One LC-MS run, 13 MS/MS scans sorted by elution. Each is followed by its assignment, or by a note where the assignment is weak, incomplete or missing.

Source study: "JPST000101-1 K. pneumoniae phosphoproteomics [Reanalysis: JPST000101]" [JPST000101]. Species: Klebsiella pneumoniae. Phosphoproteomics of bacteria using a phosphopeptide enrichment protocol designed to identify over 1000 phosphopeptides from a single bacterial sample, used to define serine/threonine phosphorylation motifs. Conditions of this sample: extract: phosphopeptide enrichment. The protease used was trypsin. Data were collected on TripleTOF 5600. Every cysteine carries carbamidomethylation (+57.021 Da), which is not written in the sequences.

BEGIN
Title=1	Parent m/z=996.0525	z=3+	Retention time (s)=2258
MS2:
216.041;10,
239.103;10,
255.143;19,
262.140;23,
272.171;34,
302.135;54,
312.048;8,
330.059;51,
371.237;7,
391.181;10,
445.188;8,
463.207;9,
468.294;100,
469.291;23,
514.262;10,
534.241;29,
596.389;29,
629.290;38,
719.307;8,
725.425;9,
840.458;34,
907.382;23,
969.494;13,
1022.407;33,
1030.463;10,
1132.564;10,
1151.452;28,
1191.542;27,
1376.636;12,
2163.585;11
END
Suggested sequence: VREEDYDDEY[Phospho]DDDDYEDEKPVPR 98%
Molecular formula: C122H173N30O56P; Monoisotopic mass: 2985.1349 Da; Stretches of unproven order: V1-E4, Y6-D7, Y10-D14, P22-R23
Annotated peaks: 216.041 [Y(ph) immonium] | 255.143 [y2-NH3] | 272.171 [y2] | 371.237 [y3] | 445.188 [b7-H2O^2] | 468.294 [y4] | 514.262 [b4] | 596.389 [y5] | 629.290 [b5] | 725.425 [y6] | 840.458 [y7] | 907.382 [b7] | 969.494 [y8] | 1022.407 [b8] | 1132.564 [y9] | 1151.452 [b9]

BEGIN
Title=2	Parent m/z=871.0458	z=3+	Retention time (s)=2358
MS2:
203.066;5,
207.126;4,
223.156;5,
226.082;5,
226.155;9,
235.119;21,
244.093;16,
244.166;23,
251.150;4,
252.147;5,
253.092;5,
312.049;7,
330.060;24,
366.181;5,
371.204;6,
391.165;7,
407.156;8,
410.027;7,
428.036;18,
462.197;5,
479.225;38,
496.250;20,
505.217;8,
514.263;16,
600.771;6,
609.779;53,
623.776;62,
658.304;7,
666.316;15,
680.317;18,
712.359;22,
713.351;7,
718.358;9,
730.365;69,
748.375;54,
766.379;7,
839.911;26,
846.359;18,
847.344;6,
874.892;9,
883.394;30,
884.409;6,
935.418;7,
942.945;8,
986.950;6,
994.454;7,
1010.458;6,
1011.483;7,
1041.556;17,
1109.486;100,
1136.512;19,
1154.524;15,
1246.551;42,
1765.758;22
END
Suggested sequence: SSSFNTDRVDHIYQDPHS[Phospho]SNPK 45% / SSSFNTDRVDHIYQDPHSS[Phospho]NPK 45%
Positional isomers that this scan does not fully resolve.
Protein match: GDP-mannose 4,6-dehydratase (gmd, Q5KQY5); Protein positions: 47-68
Annotated peaks (first sequence): 207.126 [PH-CO internal] | 223.156 [HI-CO internal] | 226.155 [y2-H2O] | 235.119 [PH internal] | 244.093 [b3-H2O] | 244.166 [y2] | 251.150 [HI internal] | 253.092 [DH internal] | 371.204 [DRV internal] | 391.165 [b4-H2O] | 407.156 [YQD internal] | 514.263 [y5-H3PO4] | 623.776 [b11^2] | 680.317 [b12^2] | 748.375 [y7-H3PO4] | 846.359 [y7] | 874.892 [b15-NH3^2] | 883.394 [b15^2] | 994.454 [b9] | 1109.486 [b10] | 1154.524 [y10-H3PO4] | 1246.551 [b11] | 1765.758 [b15]

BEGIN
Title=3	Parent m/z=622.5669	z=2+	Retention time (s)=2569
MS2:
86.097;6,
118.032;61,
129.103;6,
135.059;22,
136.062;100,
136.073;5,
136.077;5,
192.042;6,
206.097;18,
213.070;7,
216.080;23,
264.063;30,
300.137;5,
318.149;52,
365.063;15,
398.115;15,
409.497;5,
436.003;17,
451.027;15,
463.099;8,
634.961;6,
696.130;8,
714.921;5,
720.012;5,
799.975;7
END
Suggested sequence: no peptide assigned

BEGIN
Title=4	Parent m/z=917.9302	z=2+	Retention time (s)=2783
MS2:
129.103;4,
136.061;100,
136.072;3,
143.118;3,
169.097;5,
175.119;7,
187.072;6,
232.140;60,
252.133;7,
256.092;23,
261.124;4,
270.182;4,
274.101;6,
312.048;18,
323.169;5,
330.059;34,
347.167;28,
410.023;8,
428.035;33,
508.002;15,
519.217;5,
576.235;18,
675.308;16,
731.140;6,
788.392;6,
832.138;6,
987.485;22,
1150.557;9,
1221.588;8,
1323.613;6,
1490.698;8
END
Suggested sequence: no peptide assigned

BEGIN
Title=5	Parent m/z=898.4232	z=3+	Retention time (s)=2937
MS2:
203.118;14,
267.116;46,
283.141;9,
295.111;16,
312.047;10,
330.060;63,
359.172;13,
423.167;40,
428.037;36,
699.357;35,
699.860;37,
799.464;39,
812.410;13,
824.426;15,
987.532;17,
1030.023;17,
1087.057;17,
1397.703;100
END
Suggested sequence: no peptide assigned

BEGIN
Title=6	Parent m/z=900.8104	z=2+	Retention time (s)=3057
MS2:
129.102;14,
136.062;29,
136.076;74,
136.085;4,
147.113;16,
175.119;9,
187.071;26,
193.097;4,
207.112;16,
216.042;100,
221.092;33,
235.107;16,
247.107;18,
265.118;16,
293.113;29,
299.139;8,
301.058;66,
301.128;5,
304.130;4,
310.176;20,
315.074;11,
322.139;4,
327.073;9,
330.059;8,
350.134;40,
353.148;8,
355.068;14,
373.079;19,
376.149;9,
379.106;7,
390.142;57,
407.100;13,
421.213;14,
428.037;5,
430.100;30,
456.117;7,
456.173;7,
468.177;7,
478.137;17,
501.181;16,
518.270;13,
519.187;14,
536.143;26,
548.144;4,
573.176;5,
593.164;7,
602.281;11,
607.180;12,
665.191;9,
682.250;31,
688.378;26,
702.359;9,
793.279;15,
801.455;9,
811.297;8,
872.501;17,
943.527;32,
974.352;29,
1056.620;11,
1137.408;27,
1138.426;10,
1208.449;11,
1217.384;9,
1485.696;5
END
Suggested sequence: YGEY[Phospho]AYYEYEY[Phospho]K 75% / Y[Phospho]GEYAYYEYEY[Phospho]K 20%
Positional isomers that this scan does not fully resolve.
Annotated peaks (first sequence): 129.102 [y1-H2O] | 136.076 [Y immonium] | 147.113 [y1] | 193.097 [a2] | 216.042 [Y(ph) immonium] | 221.092 [b2] | 322.139 [a3] | 350.134 [b3] | 390.142 [y2] | 430.100 [GEY[Phospho] internal] | 456.173 [YYE internal] | 478.137 [Y[Phospho]AY internal] | 501.181 [y3-H2O] | 519.187 [y3] | 536.143 [YEY[Phospho] internal] | 593.164 [b4] | 607.180 [EY[Phospho]AY internal] | 682.250 [y4] | 793.279 [y5-H2O] | 811.297 [y5] | 974.352 [y6] | 1137.408 [y7] | 1208.449 [y8]

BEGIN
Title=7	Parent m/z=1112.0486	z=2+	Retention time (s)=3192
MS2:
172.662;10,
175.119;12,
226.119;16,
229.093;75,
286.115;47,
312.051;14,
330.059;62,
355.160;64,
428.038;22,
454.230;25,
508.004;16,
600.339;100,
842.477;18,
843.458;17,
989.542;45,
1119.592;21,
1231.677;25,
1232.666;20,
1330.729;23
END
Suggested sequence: none found
Several fragments fit a peptide of similar m/z: NNGFDGTDAVLEFNKPEQVK, 2+, precursor 1111.54. Ions: 229.093 [b2] | 286.115 [b3] | 600.339 [y5] | 842.477 [y7] | 989.542 [y8] | 1330.729 [y11]

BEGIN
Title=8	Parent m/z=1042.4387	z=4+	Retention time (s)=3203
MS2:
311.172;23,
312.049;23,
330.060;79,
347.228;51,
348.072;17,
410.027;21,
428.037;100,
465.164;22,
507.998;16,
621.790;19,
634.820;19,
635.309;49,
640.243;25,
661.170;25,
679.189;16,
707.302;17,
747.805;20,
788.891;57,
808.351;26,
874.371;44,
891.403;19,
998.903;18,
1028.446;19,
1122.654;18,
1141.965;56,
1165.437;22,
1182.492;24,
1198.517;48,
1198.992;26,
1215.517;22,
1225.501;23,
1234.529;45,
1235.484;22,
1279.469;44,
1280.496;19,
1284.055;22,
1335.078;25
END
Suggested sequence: no reliable match

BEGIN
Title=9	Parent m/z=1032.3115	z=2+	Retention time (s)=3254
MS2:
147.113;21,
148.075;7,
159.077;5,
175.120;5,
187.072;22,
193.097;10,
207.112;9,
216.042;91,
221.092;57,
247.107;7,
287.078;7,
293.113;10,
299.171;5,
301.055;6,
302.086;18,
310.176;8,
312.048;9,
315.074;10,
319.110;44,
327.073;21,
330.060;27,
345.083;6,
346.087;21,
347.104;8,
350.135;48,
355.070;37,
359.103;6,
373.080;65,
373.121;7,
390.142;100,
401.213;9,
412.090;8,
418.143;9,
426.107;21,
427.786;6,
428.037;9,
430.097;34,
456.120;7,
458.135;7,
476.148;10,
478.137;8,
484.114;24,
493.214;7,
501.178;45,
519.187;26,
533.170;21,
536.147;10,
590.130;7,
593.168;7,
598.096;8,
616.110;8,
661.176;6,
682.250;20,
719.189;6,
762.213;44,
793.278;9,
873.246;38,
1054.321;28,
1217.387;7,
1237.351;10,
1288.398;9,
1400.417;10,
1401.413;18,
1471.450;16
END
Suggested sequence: no reliable match

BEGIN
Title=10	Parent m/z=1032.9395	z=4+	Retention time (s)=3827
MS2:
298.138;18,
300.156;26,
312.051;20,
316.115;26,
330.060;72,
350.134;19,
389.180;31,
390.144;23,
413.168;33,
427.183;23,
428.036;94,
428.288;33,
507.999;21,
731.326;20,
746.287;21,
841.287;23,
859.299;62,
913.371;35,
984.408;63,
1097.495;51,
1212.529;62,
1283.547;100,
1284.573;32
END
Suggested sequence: no peptide assigned

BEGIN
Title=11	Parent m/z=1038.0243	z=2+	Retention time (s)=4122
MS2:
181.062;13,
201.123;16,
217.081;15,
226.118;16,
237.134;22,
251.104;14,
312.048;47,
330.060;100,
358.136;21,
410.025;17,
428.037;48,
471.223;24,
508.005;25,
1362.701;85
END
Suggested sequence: NDQLLEPMFFGQPVNVAR 60%
Annotated peaks: 358.136 [b3] | 471.223 [b4] | 1362.701 [y12]

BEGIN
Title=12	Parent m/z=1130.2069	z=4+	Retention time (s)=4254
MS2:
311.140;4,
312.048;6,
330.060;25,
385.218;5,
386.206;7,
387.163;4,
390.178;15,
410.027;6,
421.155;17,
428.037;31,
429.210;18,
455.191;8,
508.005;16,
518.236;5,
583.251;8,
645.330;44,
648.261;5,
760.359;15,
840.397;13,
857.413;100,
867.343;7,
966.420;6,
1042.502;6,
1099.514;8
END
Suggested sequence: no confident match

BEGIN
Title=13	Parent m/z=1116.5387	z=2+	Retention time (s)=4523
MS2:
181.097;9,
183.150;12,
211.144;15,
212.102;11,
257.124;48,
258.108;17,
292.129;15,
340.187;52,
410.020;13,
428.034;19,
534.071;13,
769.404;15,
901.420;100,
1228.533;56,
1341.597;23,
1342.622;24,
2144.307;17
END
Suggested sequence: no peptide assigned